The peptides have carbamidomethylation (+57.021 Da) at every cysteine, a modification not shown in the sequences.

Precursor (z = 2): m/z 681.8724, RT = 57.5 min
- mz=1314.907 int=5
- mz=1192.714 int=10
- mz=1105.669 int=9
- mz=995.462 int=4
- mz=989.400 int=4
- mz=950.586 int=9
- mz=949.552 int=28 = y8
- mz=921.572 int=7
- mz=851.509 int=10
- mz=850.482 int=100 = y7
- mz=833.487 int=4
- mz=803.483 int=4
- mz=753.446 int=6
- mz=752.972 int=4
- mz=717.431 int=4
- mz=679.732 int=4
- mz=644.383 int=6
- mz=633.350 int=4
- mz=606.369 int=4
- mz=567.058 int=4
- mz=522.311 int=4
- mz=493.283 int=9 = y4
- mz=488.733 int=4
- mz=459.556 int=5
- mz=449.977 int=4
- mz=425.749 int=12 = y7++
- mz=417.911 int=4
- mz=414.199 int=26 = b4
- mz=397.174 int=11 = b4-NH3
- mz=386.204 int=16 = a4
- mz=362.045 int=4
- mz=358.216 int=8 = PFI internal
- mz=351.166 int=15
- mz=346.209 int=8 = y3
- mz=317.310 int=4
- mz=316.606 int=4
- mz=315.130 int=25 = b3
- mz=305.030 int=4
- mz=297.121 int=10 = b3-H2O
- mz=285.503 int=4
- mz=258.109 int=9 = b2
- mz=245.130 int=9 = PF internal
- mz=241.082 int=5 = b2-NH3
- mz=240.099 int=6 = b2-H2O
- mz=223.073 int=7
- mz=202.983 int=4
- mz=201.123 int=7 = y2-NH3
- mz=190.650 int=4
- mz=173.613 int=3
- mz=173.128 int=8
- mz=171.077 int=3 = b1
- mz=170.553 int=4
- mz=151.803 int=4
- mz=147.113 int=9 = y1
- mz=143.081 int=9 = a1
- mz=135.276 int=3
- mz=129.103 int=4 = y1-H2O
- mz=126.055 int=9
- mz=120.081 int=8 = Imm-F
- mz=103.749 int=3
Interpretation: (ac)-QSGVVPFIFQAK
Assignment confidence: confident
Other candidates: none in contention
Modifications: acetylation on the N-terminus
Precursor error: -3.0 ppm
Explained intensity: 61%
Backbone bonds with an ion: 8 of 11
Measured neutral mass: 1361.730 Da

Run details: The biological source of the sample is Homo sapiens. The proteins were cleaved with trypsin. Acquired with HCD fragmentation.